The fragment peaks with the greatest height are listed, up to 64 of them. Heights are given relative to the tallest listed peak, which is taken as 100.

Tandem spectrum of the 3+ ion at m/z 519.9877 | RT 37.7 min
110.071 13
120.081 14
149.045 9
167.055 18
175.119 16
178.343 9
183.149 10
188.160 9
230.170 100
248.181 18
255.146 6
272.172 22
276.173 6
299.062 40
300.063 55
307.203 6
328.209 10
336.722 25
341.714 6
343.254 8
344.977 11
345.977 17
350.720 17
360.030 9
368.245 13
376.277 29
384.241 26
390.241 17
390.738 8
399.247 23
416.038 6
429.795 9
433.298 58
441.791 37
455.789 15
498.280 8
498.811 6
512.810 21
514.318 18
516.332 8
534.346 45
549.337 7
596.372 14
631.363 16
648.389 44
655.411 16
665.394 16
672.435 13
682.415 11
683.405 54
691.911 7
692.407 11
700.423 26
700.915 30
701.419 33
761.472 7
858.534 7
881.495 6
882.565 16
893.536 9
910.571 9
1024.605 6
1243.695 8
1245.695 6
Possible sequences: {"(tmt)-LRGGSPLNTGK(tmt)": "almost certain"}
Protein match: Collagen alpha-3(VI) chain (COL6A3, P12111); Protein's organism: Homo sapiens; Observed mass: 1556.941 Da
Peak assignments: cleaved tag 230.170; y2 433.298; b5-NH3 683.405; y3 534.346; y4 648.389; y1 376.277; b6²⁺ 399.247; b8²⁺ 512.810; precursor-NH3³⁺ 514.318; b5²⁺ 350.720; b6-H2O²⁺ 390.241; y4-NH3 631.363; b7²⁺ 455.789; b4-NH3 596.372; b5-H2O 682.415; b7 910.571; b7-NH3 893.536; b1 343.254; y3-H2O 516.332; y6 858.534; y5 761.472; b4²⁺ 307.203; b5-H2O²⁺ 341.714; b8 1024.605

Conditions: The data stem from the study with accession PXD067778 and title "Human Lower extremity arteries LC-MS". organism=Homo sapiens. Sample conditions: material: lower extremity artery. For digestion, trypsin was used. Instrument: TripleTOF 5600, HCD.